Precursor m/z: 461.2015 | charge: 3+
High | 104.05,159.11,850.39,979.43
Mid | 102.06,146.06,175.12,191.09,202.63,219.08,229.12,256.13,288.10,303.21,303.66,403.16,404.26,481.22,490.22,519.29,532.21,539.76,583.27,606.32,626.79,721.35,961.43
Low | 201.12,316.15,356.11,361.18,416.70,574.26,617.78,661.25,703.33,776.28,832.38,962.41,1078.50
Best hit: M[Oxidation]S[Dehydrated]SVEEDSDTKR, uncertain, 60%; or M[Oxidation]SS[Dehydrated]VEEDSDTKR, outside chance, 30%
Source protein: Scaffold attachment factor B1 (Safb, D3YXK2) | Location: 404-415
Ion assignments, taking the likeliest candidate:
  102.06 immonium E
  104.05 immonium M
  175.12 y1
  201.12 internal-VE-CO
  202.63 y3++
  229.12 internal-VE
  256.13 internal-S[Dehydrated]SV
  303.21 y2
  303.66 y5++
  316.15 internal-SVE
  361.18 y6++
  403.16 b4
  404.26 y3
  416.70 y7-H2O++
  481.22 y8-H2O++
  490.22 y8++
  519.29 y4
  532.21 b5
  539.76 y9++
  574.26 y10-H2O++
  583.27 y10++
  606.32 y5
  617.78 y11++
  661.25 b6
  703.33 y6-H2O
  721.35 y6
  776.28 b7
  832.38 y7-H2O
  850.39 y7
  961.43 y8-H2O
  962.41 y8-NH3
  979.43 y8
  1078.50 y9

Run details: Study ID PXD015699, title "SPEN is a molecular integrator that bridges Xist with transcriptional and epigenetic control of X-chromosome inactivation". Source organism: Mus musculus. Conditions of this sample: material: nuclear extract; extract: GFP-trap immunoprecipitate. The peptides come from proteins digested with trypsin. The mass spectrometer used was Q Exactive HF-X, with HCD as the fragmentation method.